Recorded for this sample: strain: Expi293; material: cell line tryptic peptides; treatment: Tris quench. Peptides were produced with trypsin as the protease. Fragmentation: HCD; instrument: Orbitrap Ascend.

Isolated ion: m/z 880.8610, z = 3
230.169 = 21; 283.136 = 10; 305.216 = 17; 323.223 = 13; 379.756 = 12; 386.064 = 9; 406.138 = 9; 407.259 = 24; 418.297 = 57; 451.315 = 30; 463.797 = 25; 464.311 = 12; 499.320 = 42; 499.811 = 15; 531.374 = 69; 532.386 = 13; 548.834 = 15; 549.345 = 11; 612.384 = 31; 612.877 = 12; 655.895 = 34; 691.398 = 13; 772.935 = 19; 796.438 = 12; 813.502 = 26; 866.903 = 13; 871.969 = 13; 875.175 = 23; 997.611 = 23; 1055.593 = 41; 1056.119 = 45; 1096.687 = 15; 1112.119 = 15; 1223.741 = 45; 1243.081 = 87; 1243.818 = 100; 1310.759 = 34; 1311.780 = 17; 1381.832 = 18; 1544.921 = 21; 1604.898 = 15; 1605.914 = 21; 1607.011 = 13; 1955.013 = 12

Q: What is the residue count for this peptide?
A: A total of 16 residues.

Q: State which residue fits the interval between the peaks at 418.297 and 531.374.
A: Gap 113.077: leucine or isoleucine (L/I), residue mass 113.084.

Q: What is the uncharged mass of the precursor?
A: 2639.561 Da, the result of (m/z minus 1.00728) times 3.

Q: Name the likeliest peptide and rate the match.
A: (tmtpro)-LLPQGLAVYASPENK(tmtpro)K(tmtpro), probability 99%

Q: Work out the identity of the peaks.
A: 283.14 is int. PQG; 418.30 is b(1); 451.32 is y(1); 531.37 is b(2); 612.38 is y(5)++; 655.90 is y(6)++; 691.40 is y(7)++; 772.94 is y(8)++; 813.50 is b(5); 875.18 is parent-NH3+++; 997.61 is b(7); 1055.59 is y(14)++; 1096.69 is b(8); 1112.12 is y(15)++; 1223.74 is y(5); 1310.76 is y(6); 1381.83 is y(7); 1544.92 is y(8)

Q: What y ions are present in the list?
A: y1, y5, y6, y7, y8, y14 and y15.

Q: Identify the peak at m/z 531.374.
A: m/z 531.374 is labelled b(2), which refers to the first 2 residues (LL), charge 1+.